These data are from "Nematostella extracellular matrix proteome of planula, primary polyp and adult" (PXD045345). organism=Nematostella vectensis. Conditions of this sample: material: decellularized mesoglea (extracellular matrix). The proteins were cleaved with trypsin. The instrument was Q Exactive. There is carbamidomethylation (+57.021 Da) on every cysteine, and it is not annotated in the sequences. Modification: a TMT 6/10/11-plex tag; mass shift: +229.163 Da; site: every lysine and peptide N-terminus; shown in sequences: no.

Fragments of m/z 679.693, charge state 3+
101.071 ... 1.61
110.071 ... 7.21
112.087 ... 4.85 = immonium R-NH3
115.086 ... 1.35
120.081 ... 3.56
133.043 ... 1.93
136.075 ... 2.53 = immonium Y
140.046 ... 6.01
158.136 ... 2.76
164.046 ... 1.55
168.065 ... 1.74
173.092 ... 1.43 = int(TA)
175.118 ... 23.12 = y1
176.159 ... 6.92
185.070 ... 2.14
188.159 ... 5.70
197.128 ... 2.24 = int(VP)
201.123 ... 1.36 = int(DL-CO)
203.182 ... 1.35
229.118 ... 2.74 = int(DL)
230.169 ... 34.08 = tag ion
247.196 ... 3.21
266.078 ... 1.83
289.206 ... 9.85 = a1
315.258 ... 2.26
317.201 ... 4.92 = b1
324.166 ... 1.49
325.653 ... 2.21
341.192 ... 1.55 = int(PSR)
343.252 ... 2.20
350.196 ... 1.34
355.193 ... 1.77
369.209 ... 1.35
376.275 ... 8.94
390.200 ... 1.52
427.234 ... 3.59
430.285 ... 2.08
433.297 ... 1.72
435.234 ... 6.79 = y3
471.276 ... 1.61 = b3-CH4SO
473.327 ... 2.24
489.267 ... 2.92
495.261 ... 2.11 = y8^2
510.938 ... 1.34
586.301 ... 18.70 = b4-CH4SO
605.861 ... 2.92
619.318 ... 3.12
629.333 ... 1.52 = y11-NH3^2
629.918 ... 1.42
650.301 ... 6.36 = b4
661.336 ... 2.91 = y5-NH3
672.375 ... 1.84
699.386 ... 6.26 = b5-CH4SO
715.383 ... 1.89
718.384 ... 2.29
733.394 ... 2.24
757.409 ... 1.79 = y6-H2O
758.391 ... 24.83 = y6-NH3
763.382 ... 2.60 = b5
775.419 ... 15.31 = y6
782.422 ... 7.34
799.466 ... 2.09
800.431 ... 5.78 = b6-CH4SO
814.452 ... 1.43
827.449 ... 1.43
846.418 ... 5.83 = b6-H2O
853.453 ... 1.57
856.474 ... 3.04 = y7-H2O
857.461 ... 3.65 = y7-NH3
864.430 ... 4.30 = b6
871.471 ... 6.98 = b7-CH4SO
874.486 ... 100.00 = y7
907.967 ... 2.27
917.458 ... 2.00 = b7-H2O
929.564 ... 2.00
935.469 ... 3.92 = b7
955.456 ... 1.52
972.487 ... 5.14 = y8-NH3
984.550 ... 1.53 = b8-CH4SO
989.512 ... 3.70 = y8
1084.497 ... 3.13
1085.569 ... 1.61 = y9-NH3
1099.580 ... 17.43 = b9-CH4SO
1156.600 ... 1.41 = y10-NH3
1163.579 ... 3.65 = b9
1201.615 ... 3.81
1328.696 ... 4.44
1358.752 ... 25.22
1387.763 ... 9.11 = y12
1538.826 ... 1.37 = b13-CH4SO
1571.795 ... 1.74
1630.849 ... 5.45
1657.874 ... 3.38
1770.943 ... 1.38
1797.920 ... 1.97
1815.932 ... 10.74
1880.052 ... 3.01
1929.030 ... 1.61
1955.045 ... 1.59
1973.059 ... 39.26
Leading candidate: SM[+15.9949]ADLTAIDVPSRPYR 0.99
Modified residues: oxidation on M2; Molecular formula: C85[13C]4H146N23[15N]O28S; Theoretical neutral mass: 2036.0564 Da; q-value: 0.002; Source protein: NADH dehydrogenase [ubiquinone] iron-sulfur protein 3, mitochondrial (NEMVEDRAFT_v1g25207, A7SGV0); Observed mass: 2036.057 Da